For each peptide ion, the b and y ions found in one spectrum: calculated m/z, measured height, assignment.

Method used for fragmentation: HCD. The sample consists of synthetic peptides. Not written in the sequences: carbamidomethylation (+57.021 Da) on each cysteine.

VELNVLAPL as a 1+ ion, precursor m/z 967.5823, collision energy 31
229.12 30 b2
229.15 51 y2
300.19 8 y3
342.20 27 b3
456.25 100 b4
555.31 77 b5
668.40 17 b6
739.43 26 b7

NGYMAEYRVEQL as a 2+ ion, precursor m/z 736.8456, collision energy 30
132.10 14 y1
172.07 4 b2
260.16 32 y2
466.18 20 b4
493.21 14 b8²⁺
537.21 9 b5
542.75 9 b9²⁺
607.27 26 b10²⁺
644.37 44 y5
666.26 10 b6
671.30 31 b11²⁺
807.44 83 y6
829.32 5 b7
936.48 68 y7
985.42 18 b8
1007.52 100 y8
1084.49 18 b9
1213.53 44 b10

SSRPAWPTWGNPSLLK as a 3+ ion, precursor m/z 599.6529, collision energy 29
147.11 12 y1
175.07 1 b2
260.20 8 y2
279.19 2 y5²⁺
331.17 7 b3
343.17 9 b6²⁺
373.28 3 y3
391.70 10 b7²⁺
428.23 3 b4
442.22 9 b8²⁺
457.76 3 y8²⁺
460.31 2 y4
499.26 24 b5
535.26 2 b9²⁺
556.81 21 y10²⁺
671.41 11 y6
685.34 100 b6
728.43 54 y7
855.46 4 y15²⁺
883.44 24 b8
914.51 44 y8
1015.56 17 y9
1112.61 9 y10
1240.59 1 b11

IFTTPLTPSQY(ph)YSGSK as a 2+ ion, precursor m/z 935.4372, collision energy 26
147.11 3 y1
234.14 2 y2
261.16 34 b2
291.17 4 y3
362.21 16 b3
378.20 5 y4
463.26 10 b4
541.26 4 y5
548.72 4 y9²⁺
560.31 3 b5
599.24 6 y10²⁺
655.79 1 y11²⁺
673.39 6 b6
704.31 96 y12²⁺
754.84 23 y13²⁺
774.44 5 b7
784.29 4 y6
805.36 5 y14²⁺
878.90 3 y15²⁺
912.35 2 y7
999.38 7 y8
1096.43 100 y9
1197.48 31 y10
1310.57 6 y11
1407.62 71 y12
1508.67 5 y13
1609.71 5 y14

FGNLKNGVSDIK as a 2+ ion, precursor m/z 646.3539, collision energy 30
147.11 70 y1
205.10 29 b2
260.20 100 y2
375.22 10 y3
462.26 36 y4
544.31 53 y10²⁺
560.32 33 b5
561.32 20 y5
572.82 40 y11²⁺
618.35 80 y6
674.36 20 b6
732.39 91 y7
830.45 16 b8
860.48 13 y8
1032.51 36 b10
1087.61 11 y10
1144.63 13 y11
1145.59 19 b11